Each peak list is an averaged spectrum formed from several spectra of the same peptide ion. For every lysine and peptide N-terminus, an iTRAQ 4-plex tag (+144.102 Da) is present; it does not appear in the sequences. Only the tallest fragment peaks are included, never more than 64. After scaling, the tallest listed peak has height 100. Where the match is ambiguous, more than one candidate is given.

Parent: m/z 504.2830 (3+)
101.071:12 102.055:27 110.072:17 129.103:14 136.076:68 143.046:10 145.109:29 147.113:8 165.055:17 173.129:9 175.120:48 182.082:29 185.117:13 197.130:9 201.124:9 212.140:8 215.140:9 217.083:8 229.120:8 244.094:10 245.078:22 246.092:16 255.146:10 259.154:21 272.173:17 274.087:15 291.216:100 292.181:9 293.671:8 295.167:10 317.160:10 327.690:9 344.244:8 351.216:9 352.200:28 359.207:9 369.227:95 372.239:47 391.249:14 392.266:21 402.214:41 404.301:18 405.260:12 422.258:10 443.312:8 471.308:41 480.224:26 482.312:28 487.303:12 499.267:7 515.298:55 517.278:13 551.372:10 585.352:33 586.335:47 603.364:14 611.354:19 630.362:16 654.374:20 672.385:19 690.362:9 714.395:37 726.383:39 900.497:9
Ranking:
1. NLVNSLDEIPPR 99%
PTMs: only the fixed ones
Chemical formula: C63[13C]3H111N18[15N]O21
Monoisotopic mass: 1509.8273 Da
Bond coverage: 11 of 11
Residues whose order the peaks leave open: none
Labelled peaks: 175.120 = y1, 272.173 = y2, 369.227 = y3, 185.117 = y3²⁺, 482.312 = y4, 611.354 = y5, 726.383 = y6, 259.154 = b1, 372.239 = b2, 471.308 = b3, 585.352 = b4, 672.385 = b5, 900.497 = b7, 255.146 = y2-NH3, 351.216 = y3-H2O, 352.200 = y3-NH3, 654.374 = b5-H2O, 344.244 = a2, 443.312 = a3, 102.055 = immonium E, 145.109 = tag ion

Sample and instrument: Origin (species): Plasmodium falciparum. Precursor fragmentation: HCD.